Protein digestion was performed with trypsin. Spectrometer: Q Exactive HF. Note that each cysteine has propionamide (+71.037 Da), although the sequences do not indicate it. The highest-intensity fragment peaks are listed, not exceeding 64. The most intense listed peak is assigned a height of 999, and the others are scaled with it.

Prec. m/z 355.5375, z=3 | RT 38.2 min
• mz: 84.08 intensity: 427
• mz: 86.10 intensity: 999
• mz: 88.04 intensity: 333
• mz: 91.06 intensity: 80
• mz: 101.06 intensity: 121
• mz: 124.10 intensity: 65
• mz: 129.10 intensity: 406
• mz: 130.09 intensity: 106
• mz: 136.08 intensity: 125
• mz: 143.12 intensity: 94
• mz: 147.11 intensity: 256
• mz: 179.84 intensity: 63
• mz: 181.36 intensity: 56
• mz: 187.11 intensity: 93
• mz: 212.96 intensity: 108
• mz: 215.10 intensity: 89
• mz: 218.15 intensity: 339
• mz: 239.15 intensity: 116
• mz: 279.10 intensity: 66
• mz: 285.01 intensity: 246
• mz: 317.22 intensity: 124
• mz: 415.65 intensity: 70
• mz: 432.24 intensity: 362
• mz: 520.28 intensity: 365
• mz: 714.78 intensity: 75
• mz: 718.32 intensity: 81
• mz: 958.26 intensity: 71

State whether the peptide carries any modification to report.
No reportable modification.

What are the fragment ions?
m/z 147.11: y1 +K
m/z 218.15: y2 +A
m/z 317.22: y3 +V
m/z 432.24: y4 +D
m/z 520.28: b4
m/z 129.10: y1-H2O
m/z 130.09: y1-NH3
m/z 187.11: int DV-CO
m/z 215.10: int DV
m/z 279.10: int YD
m/z 84.08: imm. K-NH3
m/z 86.10: imm. L/I
m/z 88.04: imm. D
m/z 136.08: imm. Y

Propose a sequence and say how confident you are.
KLYDIDVAK, 99%